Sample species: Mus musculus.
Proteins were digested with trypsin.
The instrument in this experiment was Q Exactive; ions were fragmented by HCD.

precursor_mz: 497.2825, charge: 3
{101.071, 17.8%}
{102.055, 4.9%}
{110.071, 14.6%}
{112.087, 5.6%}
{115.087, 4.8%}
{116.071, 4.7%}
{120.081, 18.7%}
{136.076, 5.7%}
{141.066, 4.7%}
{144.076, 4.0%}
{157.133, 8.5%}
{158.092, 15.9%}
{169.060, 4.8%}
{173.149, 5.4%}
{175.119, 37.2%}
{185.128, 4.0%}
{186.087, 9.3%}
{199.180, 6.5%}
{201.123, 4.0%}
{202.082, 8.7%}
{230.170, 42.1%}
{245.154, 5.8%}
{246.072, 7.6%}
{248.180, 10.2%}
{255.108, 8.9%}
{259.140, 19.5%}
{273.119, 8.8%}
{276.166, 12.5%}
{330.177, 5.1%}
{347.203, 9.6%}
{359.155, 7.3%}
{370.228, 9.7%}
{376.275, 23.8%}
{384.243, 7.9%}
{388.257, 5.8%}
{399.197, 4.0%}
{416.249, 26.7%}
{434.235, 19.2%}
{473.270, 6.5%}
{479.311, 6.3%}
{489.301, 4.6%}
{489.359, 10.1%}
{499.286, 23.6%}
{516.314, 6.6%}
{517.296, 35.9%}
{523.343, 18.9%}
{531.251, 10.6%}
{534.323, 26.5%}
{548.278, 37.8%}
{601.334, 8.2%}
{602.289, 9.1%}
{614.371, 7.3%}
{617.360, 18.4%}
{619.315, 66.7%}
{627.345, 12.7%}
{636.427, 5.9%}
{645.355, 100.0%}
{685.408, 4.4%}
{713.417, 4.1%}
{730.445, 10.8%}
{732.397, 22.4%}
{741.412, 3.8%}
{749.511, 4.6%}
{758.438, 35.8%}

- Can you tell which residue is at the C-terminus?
  Arginine, i.e. R.

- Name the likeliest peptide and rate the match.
  1. [+229.1629]-WTQLLANSATR, probability 99%

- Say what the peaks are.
  101.071 imm Q
112.087 imm R-NH3
157.133 LA-CO internal
158.092 y1-NH3
175.119 y1
185.128 LA internal
186.087 AN internal
202.082 NS internal
230.170 whole tag
255.108 ANS-H2O internal
259.140 y2-NH3
273.119 ANS internal
276.166 y2
330.177 y3-NH3
347.203 y3
388.257 a1
416.249 b1
434.235 y4
489.301 a2
499.286 b2-H2O
517.296 b2
531.251 y5-NH3
548.278 y5
602.289 y6-NH3
617.360 a3
619.315 y6
627.345 b3-H2O
645.355 b3
730.445 a4
732.397 y7
741.412 b4-NH3
758.438 b4

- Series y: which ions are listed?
  y1, y2, y3, y4, y5, y6 and y7.

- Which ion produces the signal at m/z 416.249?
  The peak at m/z 416.249 belongs to b1, i.e. the first residue (W), charge 1+.